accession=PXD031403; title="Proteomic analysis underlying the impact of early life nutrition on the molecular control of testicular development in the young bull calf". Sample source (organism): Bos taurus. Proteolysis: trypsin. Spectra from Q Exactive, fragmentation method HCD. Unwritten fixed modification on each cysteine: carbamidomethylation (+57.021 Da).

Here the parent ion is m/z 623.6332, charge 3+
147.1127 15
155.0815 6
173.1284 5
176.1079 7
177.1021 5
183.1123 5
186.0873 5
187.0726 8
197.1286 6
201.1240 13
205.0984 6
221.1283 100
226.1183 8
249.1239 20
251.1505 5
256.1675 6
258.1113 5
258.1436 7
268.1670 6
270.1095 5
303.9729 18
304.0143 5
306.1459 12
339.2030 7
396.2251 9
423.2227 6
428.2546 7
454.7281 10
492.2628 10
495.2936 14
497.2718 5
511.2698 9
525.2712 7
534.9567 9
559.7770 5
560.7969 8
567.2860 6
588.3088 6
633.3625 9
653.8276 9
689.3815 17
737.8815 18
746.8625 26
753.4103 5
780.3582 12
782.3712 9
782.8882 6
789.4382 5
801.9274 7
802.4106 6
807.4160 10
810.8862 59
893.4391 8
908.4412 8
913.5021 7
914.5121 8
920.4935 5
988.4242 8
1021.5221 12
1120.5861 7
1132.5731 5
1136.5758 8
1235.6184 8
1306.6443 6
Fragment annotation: none
Proposed peptides: no peptide assigned